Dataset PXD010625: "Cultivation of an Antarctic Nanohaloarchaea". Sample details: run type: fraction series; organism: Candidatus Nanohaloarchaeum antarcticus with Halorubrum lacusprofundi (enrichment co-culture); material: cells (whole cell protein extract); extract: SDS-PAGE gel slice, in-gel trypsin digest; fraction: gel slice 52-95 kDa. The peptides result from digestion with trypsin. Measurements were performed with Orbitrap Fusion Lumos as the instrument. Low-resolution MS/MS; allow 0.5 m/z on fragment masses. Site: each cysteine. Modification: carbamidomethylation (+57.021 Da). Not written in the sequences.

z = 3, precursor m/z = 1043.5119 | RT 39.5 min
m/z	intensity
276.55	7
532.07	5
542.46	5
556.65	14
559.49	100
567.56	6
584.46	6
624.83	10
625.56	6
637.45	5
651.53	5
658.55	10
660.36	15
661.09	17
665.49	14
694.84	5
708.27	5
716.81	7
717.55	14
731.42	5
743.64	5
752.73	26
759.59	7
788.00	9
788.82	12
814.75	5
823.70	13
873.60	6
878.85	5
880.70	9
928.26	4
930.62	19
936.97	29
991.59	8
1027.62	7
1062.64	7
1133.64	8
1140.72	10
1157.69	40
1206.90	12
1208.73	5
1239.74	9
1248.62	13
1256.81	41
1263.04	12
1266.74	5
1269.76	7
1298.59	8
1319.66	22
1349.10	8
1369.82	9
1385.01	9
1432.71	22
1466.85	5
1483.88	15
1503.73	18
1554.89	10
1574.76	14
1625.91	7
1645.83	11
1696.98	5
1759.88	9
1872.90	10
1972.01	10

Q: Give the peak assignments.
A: y5 = 559.49 | y12 = 1256.81 | y11 = 1157.69 | b20^2 = 936.97 | b16^2 = 752.73 | b15 = 1432.71 | b14 = 1319.66 | y9 = 930.62 | b16 = 1503.73 | y14 = 1483.88 | b14^2 = 660.36 | b6 = 665.49 | b17 = 1574.76 | b13 = 1248.62 | b18^2 = 823.70 | b18 = 1645.83 | y11-NH3 = 1140.72 | y15 = 1554.89 | y6 = 658.55 | b13^2 = 624.83 | b20 = 1872.90 | b21 = 1972.01 | b17^2 = 788.00 | b19 = 1759.88 | y12-NH3 = 1239.74 | y13 = 1369.82 | b19^2 = 880.70 | b10 = 991.59 | b12 = 1133.64 | y16 = 1625.91 | b15^2 = 716.81 | y10-NH3 = 1027.62 | b11 = 1062.64 | y7 = 759.59 | y8 = 873.60 | b12^2 = 567.56 | y5-NH3 = 542.46 | a6 = 637.45 | y14-NH3 = 1466.85 | b16-H2O^2 = 743.64 | y17 = 1696.98 | b11^2 = 532.07 | b20-H2O^2 = 928.26

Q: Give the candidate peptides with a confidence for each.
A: DSHPDLPGGDAADALAAANIVLNGNTVPGETR
ID confidence: very strong, 99%
Other possibilities: none

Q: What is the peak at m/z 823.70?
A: m/z 823.70 is due to b18^2, that is, the first 18 residues (DSHPDLPGGDAADALAAA), charge 2+.

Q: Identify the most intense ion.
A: That's y5 at m/z 559.49, in other words the last 5 residues (PGETR), charge 1+.

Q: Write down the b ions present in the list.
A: b6, b10, b11, b12, b13, b14, b15, b16, b17, b18, b19, b20 and b21.

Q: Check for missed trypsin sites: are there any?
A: Missed sites: 0.